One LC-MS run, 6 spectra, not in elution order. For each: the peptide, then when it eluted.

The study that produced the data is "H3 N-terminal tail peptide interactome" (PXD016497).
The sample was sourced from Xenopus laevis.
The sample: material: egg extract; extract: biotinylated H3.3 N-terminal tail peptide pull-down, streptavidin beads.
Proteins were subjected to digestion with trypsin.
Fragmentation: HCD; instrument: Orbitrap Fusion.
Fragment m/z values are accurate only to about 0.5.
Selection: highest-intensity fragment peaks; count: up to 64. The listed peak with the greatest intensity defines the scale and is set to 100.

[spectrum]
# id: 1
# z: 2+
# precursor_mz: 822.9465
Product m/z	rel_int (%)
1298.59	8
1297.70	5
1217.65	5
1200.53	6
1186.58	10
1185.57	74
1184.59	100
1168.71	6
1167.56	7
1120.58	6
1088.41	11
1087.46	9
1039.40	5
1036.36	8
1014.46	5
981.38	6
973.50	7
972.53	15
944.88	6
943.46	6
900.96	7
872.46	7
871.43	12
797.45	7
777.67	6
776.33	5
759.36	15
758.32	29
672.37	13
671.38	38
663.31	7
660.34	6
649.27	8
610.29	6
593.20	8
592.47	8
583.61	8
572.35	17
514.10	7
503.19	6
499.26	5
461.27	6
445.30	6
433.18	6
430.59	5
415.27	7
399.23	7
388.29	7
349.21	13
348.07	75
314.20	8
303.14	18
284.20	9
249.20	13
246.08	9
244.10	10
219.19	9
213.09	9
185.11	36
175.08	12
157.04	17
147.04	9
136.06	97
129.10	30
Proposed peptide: ALYLPDTLSPADQLK, probability 99%
Explained peaks: y1-H2O at 129.10 | imm(Y) at 136.06 | y1 at 147.04 | a2 at 157.04 | b2 at 185.11 | b3 at 348.07 | y3 at 388.29 | a4 at 433.18 | b4 at 461.27 | y4 at 503.19 | y11++ at 593.20 | y12++ at 649.27 | y6 at 671.38 | y6 isotope at 672.37 | y7 at 758.32 | y7 isotope at 759.36 | y8 at 871.43 | y8 isotope at 872.46 | y9 at 972.53 | y9 isotope at 973.50 | y10 at 1087.46 | y11-NH3 at 1167.56 | y11-NH3 isotope at 1168.71 | y11 at 1184.59 | y11 isotope at 1185.57 | y12 at 1297.70
Retention time: 77.1 min

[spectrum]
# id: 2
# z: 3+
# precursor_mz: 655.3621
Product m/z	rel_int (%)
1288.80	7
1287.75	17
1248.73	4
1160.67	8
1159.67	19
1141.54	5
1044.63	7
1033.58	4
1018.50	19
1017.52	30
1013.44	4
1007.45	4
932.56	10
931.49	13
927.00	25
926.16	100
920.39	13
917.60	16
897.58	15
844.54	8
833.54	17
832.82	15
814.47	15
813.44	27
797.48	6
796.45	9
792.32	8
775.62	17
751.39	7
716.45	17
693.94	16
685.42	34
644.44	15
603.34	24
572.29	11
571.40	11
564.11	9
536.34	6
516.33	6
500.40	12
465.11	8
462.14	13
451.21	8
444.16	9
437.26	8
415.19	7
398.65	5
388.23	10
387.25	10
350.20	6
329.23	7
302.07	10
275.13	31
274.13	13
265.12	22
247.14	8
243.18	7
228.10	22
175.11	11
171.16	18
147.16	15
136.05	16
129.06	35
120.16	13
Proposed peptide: IGEDYVKDLSQLSQLKK, probability 99%
Explained peaks: y1-H2O at 129.06 | imm(Y) at 136.05 | y1 at 147.16 | b2 at 171.16 | y2 at 275.13 | y10+++ or a4 at 387.25 | y3 at 388.23 | b4 at 415.19 | y4 at 516.33 | y10-H2O++ at 571.40 | y5 at 603.34 | y11++ at 644.44 | y12++ at 693.94 | y6 at 716.45 | y13++ at 775.62 | y14++ at 832.82 | y7 at 844.54 | y15++ at 897.58 | b8 at 920.39 | y16++ at 926.16 | y8 at 931.49 | y8 isotope at 932.56 | b9 at 1033.58 | y9 at 1044.63 | y10 at 1159.67 | y10 isotope at 1160.67 | b11 at 1248.73 | y11 at 1287.75 | y11 isotope at 1288.80
Retention time: 62.0 min

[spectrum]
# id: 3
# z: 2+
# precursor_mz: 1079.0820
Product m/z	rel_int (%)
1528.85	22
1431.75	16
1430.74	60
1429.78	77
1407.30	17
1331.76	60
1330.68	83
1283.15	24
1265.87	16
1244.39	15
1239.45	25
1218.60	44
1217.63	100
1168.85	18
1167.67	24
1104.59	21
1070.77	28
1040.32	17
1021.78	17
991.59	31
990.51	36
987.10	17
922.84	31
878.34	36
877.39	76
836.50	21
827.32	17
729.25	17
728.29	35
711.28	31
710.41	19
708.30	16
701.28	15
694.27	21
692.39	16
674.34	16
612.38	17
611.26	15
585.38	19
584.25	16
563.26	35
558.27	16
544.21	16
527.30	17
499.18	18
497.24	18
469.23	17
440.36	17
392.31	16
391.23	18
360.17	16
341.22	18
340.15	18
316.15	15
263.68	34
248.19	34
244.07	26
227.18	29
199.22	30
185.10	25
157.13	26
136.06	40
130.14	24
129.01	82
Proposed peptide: ALENSNVVINLIGKEWETK, probability 99%
Explained peaks: y1-H2O at 129.01 | a2 at 157.13 | b2 at 185.10 | y2 at 248.19 | y3-NH3 at 360.17 | b5-H2O at 497.24 | y4 at 563.26 | b6-H2O at 611.26 | b6-NH3 at 612.38 | y5-H2O at 674.34 | y5 at 692.39 | b7-H2O at 710.41 | b7-NH3 at 711.28 | b7 at 728.29 | b7 isotope at 729.25 | b8 at 827.32 | y7 at 877.39 | y7 isotope at 878.34 | y16++ at 922.84 | y17++ at 987.10 | y8 at 990.51 | b11 at 1167.67 | b11 isotope at 1168.85 | y10 at 1217.63 | y10 isotope at 1218.60 | y11 at 1330.68 | y11 isotope at 1331.76 | y12 at 1429.78 | y12 isotope at 1430.74 | y13 at 1528.85
Retention time: 80.2 min

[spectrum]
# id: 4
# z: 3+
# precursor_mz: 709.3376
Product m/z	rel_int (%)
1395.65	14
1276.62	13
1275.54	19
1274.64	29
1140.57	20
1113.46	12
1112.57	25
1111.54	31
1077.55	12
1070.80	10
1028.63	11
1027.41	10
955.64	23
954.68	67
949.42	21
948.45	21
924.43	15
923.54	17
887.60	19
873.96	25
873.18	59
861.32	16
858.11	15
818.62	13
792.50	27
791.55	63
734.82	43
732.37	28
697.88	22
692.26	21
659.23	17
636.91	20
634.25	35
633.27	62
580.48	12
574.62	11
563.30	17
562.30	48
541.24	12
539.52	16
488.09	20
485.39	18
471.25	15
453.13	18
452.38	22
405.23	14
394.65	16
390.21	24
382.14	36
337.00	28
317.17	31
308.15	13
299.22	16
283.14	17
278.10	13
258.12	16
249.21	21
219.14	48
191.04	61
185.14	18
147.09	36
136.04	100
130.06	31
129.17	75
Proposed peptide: AFYYLGHYYSEVAGDKSR, probability 99%
Explained peaks: imm(Y) at 136.04 | a2 at 191.04 | b2 at 219.14 | y6++ or y9+++ at 317.17 | b3 at 382.14 | y3 at 390.21 | y12+++ at 471.25 | y5 at 562.30 | y5 isotope at 563.30 | y6 at 633.27 | y16+++ at 636.91 | y7 at 732.37 | y13++ at 734.82 | y14++ at 791.55 | y8 at 861.32 | y15++ at 873.18 | y9 at 948.45 | y16++ at 954.68 | y10 at 1111.54 | y10 isotope at 1112.57 | y11 at 1274.64 | y11 isotope at 1275.54
Retention time: 45.2 min

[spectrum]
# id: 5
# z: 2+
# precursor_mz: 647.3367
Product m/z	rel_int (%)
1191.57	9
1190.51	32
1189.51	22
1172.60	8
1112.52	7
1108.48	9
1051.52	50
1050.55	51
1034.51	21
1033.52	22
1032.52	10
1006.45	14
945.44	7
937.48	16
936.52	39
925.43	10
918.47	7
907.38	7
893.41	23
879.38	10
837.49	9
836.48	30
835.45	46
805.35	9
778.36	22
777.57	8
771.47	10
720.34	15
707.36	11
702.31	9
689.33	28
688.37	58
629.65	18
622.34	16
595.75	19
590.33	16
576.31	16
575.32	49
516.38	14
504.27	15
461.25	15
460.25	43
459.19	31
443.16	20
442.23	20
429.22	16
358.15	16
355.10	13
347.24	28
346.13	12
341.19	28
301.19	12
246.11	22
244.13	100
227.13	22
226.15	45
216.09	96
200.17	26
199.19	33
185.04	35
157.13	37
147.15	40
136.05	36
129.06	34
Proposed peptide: NENTFLDLTVK, probability 99%
Explained peaks: y1-H2O at 129.06 | y1 at 147.15 | a2 at 216.09 | b2-H2O at 226.15 | b2 at 244.13 | y2 at 246.11 | b3-NH3 at 341.19 | y3 at 347.24 | b3 at 358.15 | b4-NH3 or y4-H2O at 442.23 | b4 at 459.19 | y4 at 460.25 | y4 isotope at 461.25 | y5 at 575.32 | y5 isotope at 576.31 | y10++ at 590.33 | y6 at 688.37 | y6 isotope at 689.33 | b6-NH3 at 702.31 | y7 at 835.45 | y7 isotope at 836.48 | y8-H2O at 918.47 | y8 at 936.52 | y8 isotope at 937.48 | y9-H2O at 1032.52 | y9-NH3 at 1033.52 | y9 at 1050.55
Retention time: 62.6 min

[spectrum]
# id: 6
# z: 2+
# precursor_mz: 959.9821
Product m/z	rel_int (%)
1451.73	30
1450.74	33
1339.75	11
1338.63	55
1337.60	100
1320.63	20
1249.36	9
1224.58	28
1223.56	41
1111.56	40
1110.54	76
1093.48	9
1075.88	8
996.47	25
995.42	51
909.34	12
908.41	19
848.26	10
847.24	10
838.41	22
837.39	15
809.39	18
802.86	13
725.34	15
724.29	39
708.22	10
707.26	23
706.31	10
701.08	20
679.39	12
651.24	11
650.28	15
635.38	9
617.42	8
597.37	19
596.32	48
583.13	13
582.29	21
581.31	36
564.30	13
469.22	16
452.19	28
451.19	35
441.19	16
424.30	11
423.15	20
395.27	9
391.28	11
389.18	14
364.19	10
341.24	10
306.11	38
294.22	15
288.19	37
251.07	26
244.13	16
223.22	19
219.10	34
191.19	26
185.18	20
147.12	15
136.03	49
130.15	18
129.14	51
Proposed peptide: AFSYINLDSAIQGSGTFK, probability 99%
Explained peaks: y1-H2O at 129.14 | imm(Y) at 136.03 | y1 at 147.12 | a2 at 191.19 | b2 at 219.10 | b3-H2O at 288.19 | y2 at 294.22 | b3 at 306.11 | y3 at 395.27 | a4 at 441.19 | b4-H2O at 451.19 | y4 at 452.19 | b4 at 469.22 | b5-H2O at 564.30 | b5 at 582.29 | y6 at 596.32 | y6 isotope at 597.37 | b6-NH3 at 679.39 | y7-H2O at 706.31 | y7-NH3 at 707.26 | y7-NH3 isotope at 708.22 | y7 at 724.29 | y7 isotope at 725.34 | b7 at 809.39 | y8 at 837.39 | y9 at 908.41 | y9 isotope at 909.34 | y10 at 995.42 | y10 isotope at 996.47 | y11-NH3 at 1093.48 | y11 at 1110.54 | y11 isotope at 1111.56 | y12 at 1223.56 | y12 isotope at 1224.58 | y13-NH3 at 1320.63 | y13 at 1337.60 | y13 isotope at 1338.63 | y14 at 1450.74 | y14 isotope at 1451.73
Retention time: 81.9 min